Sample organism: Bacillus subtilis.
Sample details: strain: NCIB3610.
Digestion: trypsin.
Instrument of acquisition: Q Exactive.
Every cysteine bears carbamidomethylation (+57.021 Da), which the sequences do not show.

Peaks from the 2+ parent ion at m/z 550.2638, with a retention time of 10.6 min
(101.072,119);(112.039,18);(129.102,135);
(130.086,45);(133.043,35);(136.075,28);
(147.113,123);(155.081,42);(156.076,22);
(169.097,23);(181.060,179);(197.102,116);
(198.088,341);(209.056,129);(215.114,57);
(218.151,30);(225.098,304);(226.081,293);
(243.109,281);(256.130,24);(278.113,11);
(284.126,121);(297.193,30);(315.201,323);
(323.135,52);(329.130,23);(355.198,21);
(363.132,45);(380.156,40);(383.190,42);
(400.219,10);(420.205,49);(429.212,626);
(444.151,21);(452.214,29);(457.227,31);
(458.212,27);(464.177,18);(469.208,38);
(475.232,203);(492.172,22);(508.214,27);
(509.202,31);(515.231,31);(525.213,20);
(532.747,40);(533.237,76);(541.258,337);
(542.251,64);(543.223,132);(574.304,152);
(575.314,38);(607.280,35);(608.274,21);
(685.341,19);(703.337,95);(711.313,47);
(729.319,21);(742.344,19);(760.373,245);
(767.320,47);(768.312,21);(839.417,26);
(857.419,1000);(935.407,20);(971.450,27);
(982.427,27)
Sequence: QNPGEVCPAK
Assignment confidence: 99%
Calculated mass: 1098.5128 Da
Intensity explained: 78%
Bonds covered: 9 of 9
Protein: Alkyl hydroperoxide reductase C (ahpC, P80239)
Protein's organism: Bacillus subtilis
Order not shown by the fragments: none
Peak annotations: 147.113 [y_1] | 218.151 [y_2] | 315.201 [y_3] | 475.232 [y_4] | 574.304 [y_5] | 703.337 [y_6] | 760.373 [y_7] | 857.419 [y_8] | 429.212 [y_8²⁺] | 971.450 [y_9] | 243.109 [b_2] | 129.102 [y_1-H2O] | 130.086 [y_1-NH3] | 297.193 [y_3-H2O] | 458.212 [y_4-NH3] | 685.341 [y_6-H2O] | 742.344 [y_7-H2O] | 839.417 [y_8-H2O] | 420.205 [y_8-H2O²⁺] | 225.098 [b_2-H2O] | 226.081 [b_2-NH3] | 323.135 [b_3-NH3] | 380.156 [b_4-NH3] | 508.214 [b_5-H2O] | 509.202 [b_5-NH3] | 607.280 [b_6-H2O] | 608.274 [b_6-NH3] | 767.320 [b_7-H2O] | 768.312 [b_7-NH3] | 935.407 [b_9-H2O] | 101.072 [a_1] | 215.114 [a_2] | 541.258 [precursor-H2O²⁺] | 155.081 [internal PG] | 169.097 [internal PA] | 284.126 [internal PGE] | 329.130 [internal CPA] | 383.190 [internal PGEV] | 543.223 [internal PGEVC] | 133.043 [Imm-C(cam)]